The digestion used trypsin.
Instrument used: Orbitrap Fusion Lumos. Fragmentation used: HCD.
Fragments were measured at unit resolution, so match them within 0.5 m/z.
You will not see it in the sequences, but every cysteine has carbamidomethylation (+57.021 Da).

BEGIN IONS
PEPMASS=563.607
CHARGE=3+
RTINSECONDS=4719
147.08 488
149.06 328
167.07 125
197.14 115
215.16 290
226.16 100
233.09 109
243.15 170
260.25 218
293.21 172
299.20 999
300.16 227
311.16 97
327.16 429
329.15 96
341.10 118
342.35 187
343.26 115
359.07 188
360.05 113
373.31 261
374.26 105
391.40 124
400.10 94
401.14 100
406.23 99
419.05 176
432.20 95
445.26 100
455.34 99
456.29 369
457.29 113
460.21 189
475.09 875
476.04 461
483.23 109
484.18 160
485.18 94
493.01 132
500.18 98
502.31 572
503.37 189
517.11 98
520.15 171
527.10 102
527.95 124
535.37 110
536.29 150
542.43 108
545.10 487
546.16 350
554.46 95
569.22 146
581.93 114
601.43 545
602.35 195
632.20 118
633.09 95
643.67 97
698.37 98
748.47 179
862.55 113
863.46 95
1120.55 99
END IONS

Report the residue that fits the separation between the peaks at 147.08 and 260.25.
The gap comes to 113.17. The residue that fits is leucine or isoleucine (L/I), residue mass 113.08.

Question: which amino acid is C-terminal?
Residue: lysine (K).

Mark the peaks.
147.08: y1; 243.15: y2-NH3; 260.25: y2; 299.20: a2; 327.16: b2; 373.31: y3; 456.29: b3; 457.29: b3 isotope; 502.31: y4; 503.37: y4 isotope; 545.10: b8^2+; 569.22: b4; 601.43: y5; 602.35: y5 isotope; 698.37: b5; 748.47: y6; 862.55: y7; 1120.55: y9

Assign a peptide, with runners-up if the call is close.
- YYEIEENM[Oxidation]VELIK - 99%

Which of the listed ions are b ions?
b2, b3, b4, b5 and b8.